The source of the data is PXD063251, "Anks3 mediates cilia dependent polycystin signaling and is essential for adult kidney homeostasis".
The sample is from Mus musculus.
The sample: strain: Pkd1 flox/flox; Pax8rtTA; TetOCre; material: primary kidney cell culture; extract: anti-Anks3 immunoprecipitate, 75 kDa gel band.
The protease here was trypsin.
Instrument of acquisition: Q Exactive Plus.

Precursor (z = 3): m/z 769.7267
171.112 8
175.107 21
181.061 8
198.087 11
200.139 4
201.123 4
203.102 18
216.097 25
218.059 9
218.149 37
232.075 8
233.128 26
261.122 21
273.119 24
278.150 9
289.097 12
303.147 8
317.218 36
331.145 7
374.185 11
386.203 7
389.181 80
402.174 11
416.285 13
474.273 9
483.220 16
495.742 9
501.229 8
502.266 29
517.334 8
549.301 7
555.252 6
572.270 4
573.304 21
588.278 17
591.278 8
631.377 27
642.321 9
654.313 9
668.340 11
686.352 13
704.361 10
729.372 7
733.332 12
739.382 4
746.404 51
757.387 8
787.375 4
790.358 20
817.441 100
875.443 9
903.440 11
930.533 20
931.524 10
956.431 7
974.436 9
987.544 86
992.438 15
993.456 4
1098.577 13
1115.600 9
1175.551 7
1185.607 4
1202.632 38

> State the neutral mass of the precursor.
That works out to 2306.158 Da: (m/z − 1.00728) × 3.

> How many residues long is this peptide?
Peptide length = 22 residues.

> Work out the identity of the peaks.
mz,ion
218.15,y_2
317.22,y_3
416.29,y_4
517.33,y_5
631.38,y_6
746.40,y_7
817.44,y_8
930.53,y_9
987.54,y_10
1115.60,y_11
1202.63,y_12
203.10,b_2
591.28,b_5
704.36,b_6
200.14,y_2-18
201.12,y_2-17
729.37,y_7-17
1098.58,y_11-17
549.30,y_11-18^2
1185.61,y_12-17
686.35,b_6-18
757.39,b_7-18
974.44,b_9-18
175.11,a_2
171.11,int. GI
198.09,int. SQ-18
216.10,int. SQ
218.06,int. C(+57.02)G
232.08,int. AC(+57.02)
233.13,int. PY-28
261.12,int. PY
273.12,int. SQG
289.10,int. AC(+57.02)G
331.15,int. C(+57.02)GI
386.20,int. GISQ
389.18,int. PYQ
502.27,int. PYQI
573.30,int. PYQIA
733.33,int. PYQIAC(+57.02)

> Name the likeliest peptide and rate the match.
TTPYQIAC(+57.02)GISQGLADNTVVAK (99%)

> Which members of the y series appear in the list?
y2, y3, y4, y5, y6, y7, y8, y9, y10, y11 and y12.

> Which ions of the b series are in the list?
b2, b5 and b6.

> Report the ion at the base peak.
Assignment for m/z 817.441: y_8, i.e. the last 8 residues (ADNTVVAK), charge 1+.